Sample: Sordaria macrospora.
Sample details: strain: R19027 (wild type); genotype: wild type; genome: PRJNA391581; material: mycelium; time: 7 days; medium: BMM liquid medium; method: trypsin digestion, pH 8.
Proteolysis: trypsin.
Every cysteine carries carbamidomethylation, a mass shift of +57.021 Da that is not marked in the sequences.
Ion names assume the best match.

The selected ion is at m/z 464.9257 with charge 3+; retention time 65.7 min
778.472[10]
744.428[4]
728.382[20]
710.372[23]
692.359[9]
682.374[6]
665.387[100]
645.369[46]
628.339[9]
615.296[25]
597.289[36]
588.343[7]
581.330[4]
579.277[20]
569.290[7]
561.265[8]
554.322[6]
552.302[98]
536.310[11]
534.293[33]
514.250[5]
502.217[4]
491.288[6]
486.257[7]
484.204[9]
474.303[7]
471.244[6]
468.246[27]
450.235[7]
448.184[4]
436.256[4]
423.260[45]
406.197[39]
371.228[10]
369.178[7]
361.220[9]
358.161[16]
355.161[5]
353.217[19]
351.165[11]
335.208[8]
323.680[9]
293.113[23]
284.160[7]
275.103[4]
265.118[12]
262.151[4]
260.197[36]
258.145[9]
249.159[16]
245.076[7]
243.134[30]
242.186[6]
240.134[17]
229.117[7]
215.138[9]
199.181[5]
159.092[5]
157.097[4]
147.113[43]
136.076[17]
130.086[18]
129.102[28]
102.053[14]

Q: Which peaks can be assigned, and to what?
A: 147.113 y1 | 260.197 y2 | 423.260 y3 | 552.302 y4 | 665.387 y5 | 778.472 y6 | 258.145 b2 | 371.228 b3 | 486.257 b4 | 615.296 b5 | 728.382 b6 | 129.102 y1-H2O | 130.086 y1-NH3 | 242.186 y2-H2O | 534.293 y4-H2O | 240.134 b2-H2O | 353.217 b3-H2O | 468.246 b4-H2O | 597.289 b5-H2O | 710.372 b6-H2O | 215.138 EL-CO internal | 229.117 ID internal | 243.134 EL internal | 245.076 DE internal | 265.118 EY-CO internal | 275.103 EY-H2O internal | 293.113 EY internal | 358.161 IDE internal | 406.197 LEY internal | 471.244 IDEL internal | 136.076 Y immonium

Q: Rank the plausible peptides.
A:
  EKIDELLEYIK, probability 99%

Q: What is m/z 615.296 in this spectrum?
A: The signal at m/z 615.296 is annotated b5: the first 5 residues (EKIDE), charge 1+.